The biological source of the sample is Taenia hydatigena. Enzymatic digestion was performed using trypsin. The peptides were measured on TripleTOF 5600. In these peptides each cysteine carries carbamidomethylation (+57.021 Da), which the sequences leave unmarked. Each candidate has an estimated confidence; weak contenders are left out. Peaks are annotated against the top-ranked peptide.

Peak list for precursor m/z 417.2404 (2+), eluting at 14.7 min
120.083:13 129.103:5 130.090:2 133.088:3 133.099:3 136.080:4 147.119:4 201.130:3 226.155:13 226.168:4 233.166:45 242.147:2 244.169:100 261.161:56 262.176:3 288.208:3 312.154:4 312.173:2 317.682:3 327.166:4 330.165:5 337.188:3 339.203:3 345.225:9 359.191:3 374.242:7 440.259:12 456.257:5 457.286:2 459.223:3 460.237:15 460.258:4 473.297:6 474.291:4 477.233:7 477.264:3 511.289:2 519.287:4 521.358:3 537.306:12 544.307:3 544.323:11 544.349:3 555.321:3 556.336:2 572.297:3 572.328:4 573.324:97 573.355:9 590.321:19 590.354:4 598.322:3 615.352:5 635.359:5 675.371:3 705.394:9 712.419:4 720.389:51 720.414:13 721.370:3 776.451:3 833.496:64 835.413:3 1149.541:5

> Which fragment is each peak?
120.083: F immonium | 129.103: y1-H2O | 226.155: y2-H2O | 233.166: a2 | 244.169: y2 | 261.161: b2 | 312.154: ITD-H2O internal | 330.165: ITD internal | 359.191: y3 | 374.242: b3 | 457.286: b4-H2O | 460.237: y4 | 477.233: FITD internal | 555.321: y5-H2O | 572.297: b5-H2O | 573.324: y5 | 590.321: b5 | 720.389: y6

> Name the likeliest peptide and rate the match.
1) IFITDPK	secure

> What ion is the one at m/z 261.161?
You are looking at b2 at m/z 261.161, which corresponds to the first 2 residues (IF), charge 1+.